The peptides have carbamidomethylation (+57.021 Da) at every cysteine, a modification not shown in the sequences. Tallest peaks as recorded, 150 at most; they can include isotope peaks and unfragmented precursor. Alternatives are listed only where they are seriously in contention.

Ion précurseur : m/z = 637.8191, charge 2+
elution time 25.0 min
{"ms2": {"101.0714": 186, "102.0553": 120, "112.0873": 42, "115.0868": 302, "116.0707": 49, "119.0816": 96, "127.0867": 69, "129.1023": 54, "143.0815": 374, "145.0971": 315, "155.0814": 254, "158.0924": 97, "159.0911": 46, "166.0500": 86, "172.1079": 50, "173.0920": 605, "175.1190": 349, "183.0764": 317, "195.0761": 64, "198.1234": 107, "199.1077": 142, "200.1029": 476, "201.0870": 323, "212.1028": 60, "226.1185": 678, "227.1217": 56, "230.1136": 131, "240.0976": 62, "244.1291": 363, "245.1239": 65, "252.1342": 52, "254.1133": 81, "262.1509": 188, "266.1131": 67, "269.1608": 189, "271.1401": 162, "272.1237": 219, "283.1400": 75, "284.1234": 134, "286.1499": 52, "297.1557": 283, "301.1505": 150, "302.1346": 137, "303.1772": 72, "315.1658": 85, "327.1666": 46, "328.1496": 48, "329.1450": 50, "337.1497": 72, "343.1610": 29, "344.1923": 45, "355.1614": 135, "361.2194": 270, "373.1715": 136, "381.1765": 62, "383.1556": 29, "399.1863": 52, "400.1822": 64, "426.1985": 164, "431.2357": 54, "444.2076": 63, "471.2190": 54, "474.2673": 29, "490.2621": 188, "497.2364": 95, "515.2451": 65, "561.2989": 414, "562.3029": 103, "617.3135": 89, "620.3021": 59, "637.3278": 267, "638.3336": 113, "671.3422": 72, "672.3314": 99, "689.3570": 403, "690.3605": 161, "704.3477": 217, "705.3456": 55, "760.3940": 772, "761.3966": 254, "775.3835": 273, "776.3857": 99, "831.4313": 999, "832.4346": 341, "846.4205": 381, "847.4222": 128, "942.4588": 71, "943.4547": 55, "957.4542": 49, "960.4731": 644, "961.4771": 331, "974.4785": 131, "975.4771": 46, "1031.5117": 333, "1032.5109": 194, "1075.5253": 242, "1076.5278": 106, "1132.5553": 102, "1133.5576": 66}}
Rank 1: AATAEAAQAEVSR
Chance of being right: 0.99
Calculated mass: 1273.6262 Da | Share of listed intensity explained: 74% | Backbone bonds with an ion: 11 of 12 | Observed mass: 1273.624 Da | Stretches of unproven order: none
Fragment matches:
101.0714 → immonium Q
102.0553 → immonium E
112.0873 → immonium R-NH3
115.0868 → a2
143.0815 → b2
145.0971 → int AT-CO
155.0814 → int AT-H2O
158.0924 → y1-NH3
172.1079 → int AQ-CO
173.0920 → int AT
175.1190 → y1
183.0764 → int AE-H2O
200.1029 → int AQ
201.0870 → int AE
226.1185 → b3-H2O
227.1217 → b3-H2O 13C
244.1291 → b3
245.1239 → y2-NH3
254.1133 → int AEA-H2O
262.1509 → y2
271.1401 → int AAQ
272.1237 → int AEA
284.1234 → int TAE-H2O
297.1557 → b4-H2O
302.1346 → int TAE
315.1658 → b4
329.1450 → int QAE
343.1610 → int AEAA
344.1923 → y3-NH3
361.2194 → y3
373.1715 → int ATAE
400.1822 → int EAAQ
426.1985 → b5-H2O
444.2076 → b5
490.2621 → y4
497.2364 → b6-H2O
515.2451 → b6
561.2989 → y5
562.3029 → y5 13C
671.3422 → y6-H2O
672.3314 → y6-NH3
689.3570 → y6
690.3605 → y6 13C
760.3940 → y7
761.3966 → y7 13C
831.4313 → y8
832.4346 → y8 13C
942.4588 → y9-H2O
943.4547 → y9-H2O 13C
960.4731 → y9
961.4771 → y9 13C
1031.5117 → y10
1032.5109 → y10 13C
1132.5553 → y11
1133.5576 → y11 13C

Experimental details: Sample from Synechococcus elongatus PCC 7942 = FACHB-805. Sample details: strain: PCC 7942; material: isolated thylakoid membranes; genotype: wild type; medium: BG11; treatment: growth light (40 µmol photons m-2 s-1); time: 14 days. The digesting enzyme was trypsin. Spectrometer: Q Exactive.